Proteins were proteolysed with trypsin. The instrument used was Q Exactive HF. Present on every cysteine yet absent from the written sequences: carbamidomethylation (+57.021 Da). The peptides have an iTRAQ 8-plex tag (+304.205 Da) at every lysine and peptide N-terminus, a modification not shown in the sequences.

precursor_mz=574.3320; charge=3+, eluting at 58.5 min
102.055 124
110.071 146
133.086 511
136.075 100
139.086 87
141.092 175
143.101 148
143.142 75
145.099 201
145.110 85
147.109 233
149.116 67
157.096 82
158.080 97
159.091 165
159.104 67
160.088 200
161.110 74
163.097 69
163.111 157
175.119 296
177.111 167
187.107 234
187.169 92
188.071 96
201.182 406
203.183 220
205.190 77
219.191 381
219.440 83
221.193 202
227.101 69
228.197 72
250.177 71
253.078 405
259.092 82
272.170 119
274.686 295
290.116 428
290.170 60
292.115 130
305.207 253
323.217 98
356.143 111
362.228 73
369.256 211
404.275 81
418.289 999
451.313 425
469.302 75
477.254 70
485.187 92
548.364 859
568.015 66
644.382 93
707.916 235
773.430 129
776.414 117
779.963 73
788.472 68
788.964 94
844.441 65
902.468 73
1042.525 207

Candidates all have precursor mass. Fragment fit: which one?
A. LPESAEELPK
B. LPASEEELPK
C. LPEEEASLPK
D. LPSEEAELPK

Answer: C (LPEEEASLPK). Matched b and y ion counts: 5 for A, 4 for B, 7 for C and 4 for D.

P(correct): 98%
Ion assignments: 102.055 [immonium E], 274.686 [y2++], 305.207 [intact tag], 356.143 [internal PEE], 418.289 [b1], 451.313 [y1], 548.364 [y2], 644.382 [b3], 773.430 [b4], 902.468 [b5], 1042.525 [b7-H2O]